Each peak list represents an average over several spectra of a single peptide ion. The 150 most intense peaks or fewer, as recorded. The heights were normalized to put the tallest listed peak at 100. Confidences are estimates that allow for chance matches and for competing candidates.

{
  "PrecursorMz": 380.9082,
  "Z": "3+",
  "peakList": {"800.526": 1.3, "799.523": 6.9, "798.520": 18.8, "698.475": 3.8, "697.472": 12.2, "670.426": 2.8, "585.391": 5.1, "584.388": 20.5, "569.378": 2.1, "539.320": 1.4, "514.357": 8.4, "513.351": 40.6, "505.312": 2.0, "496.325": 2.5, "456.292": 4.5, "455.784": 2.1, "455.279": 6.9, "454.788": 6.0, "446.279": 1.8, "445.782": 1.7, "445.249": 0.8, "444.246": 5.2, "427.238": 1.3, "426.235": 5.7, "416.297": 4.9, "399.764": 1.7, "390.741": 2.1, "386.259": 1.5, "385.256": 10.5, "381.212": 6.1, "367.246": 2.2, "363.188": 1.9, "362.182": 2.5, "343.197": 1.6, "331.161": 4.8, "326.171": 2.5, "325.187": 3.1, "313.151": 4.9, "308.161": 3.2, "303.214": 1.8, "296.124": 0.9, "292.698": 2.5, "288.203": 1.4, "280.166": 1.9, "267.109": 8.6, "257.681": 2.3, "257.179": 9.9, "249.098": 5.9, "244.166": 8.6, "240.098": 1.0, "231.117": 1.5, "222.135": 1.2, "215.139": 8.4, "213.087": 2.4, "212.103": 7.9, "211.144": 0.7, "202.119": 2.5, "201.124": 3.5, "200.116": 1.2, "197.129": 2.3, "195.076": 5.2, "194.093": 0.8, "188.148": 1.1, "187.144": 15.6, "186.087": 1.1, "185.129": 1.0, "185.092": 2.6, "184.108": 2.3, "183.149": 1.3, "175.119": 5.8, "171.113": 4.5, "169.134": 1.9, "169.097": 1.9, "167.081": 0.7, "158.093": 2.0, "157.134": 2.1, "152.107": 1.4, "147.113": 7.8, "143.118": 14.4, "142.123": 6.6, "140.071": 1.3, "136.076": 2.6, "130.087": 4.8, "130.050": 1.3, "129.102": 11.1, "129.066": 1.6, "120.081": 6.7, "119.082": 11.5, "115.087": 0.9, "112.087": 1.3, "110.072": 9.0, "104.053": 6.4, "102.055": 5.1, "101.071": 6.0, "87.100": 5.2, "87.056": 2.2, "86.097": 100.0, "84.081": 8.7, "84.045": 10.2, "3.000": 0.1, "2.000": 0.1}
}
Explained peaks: 147.113 [y1 +K], 303.214 [y2 +R], 416.297 [y3 +L], 513.351 [y4 +P], 257.179 [y4^2], 584.388 [y5 +A], 292.698 [y5^2], 697.472 [y6 +L], 798.520 [y7 +T], 399.764 [y7^2], 215.139 [b2 +IT], 343.197 [b3 +Q], 444.246 [b4 +T], 129.102 [y1-H2O], 130.087 [y1-NH3], 496.325 [y4-NH3], 454.788 [y8-H2O^2], 455.279 [y8-NH3^2], 505.312 [y9-H2O^2], 197.129 [b2-H2O], 325.187 [b3-H2O], 326.171 [b3-NH3], 426.235 [b4-H2O], 539.320 [b5-H2O], 187.144 [a2], 157.134 [int. LA-CO], 169.097 [int. AP], 183.149 [int. PL-CO], 185.129 [int. LA], 211.144 [int. PL], 313.151 [int. TQT-H2O], 331.161 [int. TQT], 367.246 [int. PLR], 84.045 [imm Q-NH3], 84.081 [imm K-NH3], 86.097 [imm L/I], 101.071 [imm Q], 112.087 [imm R-NH3], 87.100 [imm L/I M+1], 188.148 [a2 M+1], 257.681 [y4^2 M+1], 427.238 [b4-H2O M+1], 445.249 [b4 M+1], 455.784 [y8-NH3^2 M+1], 514.357 [y4 M+1], 585.391 [y5 M+1], 698.475 [y6 M+1], 799.523 [y7 M+1], 800.526 [y7 M+2]
First choice: ITQTLAPLRK (99%)
Formula: C51H93N15O14
Share of listed intensity explained: 67%
Backbone bonds with an ion: 8 of 9
Residues the ladder does not order: I1-T2

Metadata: Organism(s): Escherichia coli. Fragmentation: HCD.